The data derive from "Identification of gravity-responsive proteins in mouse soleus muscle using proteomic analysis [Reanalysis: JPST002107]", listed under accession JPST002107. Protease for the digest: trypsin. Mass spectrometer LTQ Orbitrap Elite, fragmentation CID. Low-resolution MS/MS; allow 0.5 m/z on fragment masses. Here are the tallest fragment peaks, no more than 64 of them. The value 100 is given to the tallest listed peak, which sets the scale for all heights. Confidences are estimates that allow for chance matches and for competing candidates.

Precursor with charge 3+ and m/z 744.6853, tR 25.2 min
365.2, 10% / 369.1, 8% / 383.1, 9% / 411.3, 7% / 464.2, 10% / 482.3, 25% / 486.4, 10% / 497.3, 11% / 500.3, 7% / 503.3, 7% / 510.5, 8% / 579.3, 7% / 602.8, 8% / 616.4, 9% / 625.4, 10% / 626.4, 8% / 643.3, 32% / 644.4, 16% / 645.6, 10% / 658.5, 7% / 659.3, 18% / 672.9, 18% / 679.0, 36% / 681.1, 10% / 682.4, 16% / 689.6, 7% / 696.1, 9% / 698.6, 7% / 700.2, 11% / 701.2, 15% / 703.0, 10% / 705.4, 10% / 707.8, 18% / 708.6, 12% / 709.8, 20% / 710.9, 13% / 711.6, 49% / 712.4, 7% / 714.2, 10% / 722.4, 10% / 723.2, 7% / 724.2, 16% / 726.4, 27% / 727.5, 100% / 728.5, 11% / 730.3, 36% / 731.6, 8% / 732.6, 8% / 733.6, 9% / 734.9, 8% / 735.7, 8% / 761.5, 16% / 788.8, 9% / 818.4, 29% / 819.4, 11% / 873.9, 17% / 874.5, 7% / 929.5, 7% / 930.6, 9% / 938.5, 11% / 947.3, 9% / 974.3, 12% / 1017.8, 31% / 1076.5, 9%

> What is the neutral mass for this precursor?
From (m/z − 1.00728) × 3 we get 2231.034 Da.

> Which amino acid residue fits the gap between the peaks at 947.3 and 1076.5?
The gap comes to 129.2. The residue that fits is glutamate (E), residue mass 129.0.

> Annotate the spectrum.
{"486.4": "b5", "602.8": "y11^2", "643.3": "b12^2", "658.5": "b7", "659.3": "y12^2", "679.0": "y19^3", "707.8": "b13^2", "724.2": "y13^2", "727.5": "b14-H2O^2", "761.5": "y7", "818.4": "y8", "819.4": "y8 M+1", "873.9": "y16^2", "938.5": "y17^2", "947.3": "y9", "974.3": "y18^2", "1017.8": "y19^2", "1076.5": "y10"}

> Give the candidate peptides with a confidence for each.
TPSAEGDKELKEEGPNSSSNR
Assignment confidence: 99%
Runners-up: n/a